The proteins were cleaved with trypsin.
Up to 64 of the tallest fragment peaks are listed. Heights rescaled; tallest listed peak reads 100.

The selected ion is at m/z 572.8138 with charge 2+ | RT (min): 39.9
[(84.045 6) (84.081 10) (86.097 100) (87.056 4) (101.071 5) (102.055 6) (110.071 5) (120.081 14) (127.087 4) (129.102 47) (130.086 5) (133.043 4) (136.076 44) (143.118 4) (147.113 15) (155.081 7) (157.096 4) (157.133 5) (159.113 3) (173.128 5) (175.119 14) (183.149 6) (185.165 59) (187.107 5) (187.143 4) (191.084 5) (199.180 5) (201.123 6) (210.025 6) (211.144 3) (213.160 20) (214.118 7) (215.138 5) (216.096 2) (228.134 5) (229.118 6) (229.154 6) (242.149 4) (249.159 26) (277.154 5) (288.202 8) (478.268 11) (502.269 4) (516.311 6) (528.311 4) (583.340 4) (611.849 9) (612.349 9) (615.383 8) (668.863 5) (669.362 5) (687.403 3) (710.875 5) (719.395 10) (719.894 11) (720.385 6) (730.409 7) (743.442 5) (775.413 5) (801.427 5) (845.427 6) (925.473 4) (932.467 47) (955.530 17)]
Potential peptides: {"LVSDDVVEIR": "50%", "LVSDDVVELR": "50%"}
These differ only by I and L, which have the same mass.
Precursor neutral mass: 1143.613 Da
Fragment matches (first sequence): y1 at 175.119, y2 at 288.202, y4 at 516.311, y5 at 615.383, y6 at 730.409, y7 at 845.427, y8 at 932.467, b2 at 213.160, a2 at 185.165, imm. E-18 at 84.045, imm. L/I at 86.097, imm. E at 102.055